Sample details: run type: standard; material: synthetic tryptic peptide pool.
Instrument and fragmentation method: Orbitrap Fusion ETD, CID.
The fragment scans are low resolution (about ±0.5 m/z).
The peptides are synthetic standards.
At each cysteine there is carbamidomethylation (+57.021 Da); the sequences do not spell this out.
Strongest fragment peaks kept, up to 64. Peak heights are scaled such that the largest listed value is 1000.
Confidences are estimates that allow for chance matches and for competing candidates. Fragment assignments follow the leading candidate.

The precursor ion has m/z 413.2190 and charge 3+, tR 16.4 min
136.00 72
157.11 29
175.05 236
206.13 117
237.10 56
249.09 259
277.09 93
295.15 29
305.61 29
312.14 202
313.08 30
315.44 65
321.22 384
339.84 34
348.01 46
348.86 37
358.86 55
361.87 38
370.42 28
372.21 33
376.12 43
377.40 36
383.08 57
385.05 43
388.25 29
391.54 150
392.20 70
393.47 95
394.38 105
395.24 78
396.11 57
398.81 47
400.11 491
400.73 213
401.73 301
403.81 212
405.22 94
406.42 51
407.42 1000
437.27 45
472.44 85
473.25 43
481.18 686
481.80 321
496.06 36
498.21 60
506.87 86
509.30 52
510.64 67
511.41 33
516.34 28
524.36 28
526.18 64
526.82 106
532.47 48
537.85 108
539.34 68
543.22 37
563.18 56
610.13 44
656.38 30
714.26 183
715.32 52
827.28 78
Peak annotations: y1 +R at 175.05; y2 +H at 312.14; y3^2 +V at 206.13; y4 +I at 524.36; y8^2 at 481.18; y8^3 at 321.22; y9^2 +L at 537.85; b2 +YL at 277.09; b4 +HE at 543.22; b6 +NG at 714.26; b7 +I at 827.28; y7-H2O^2 at 403.81; y8-H2O^2 at 472.44; b7-H2O^2 at 405.22; a2 at 249.09; prec-H2O^3 at 407.42; b6 13C at 715.32
Ranking:
- YLHENGIVHR, probability 99%
Elemental formula: C55H84N18O15
Theoretical neutral mass: 1236.6364 Da
Intensity explained: 52%
Backbone bonds with an ion: 7 of 9
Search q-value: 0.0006
Neutral mass: 1236.635 Da
Order taken from the database: H3-E4, N5-G6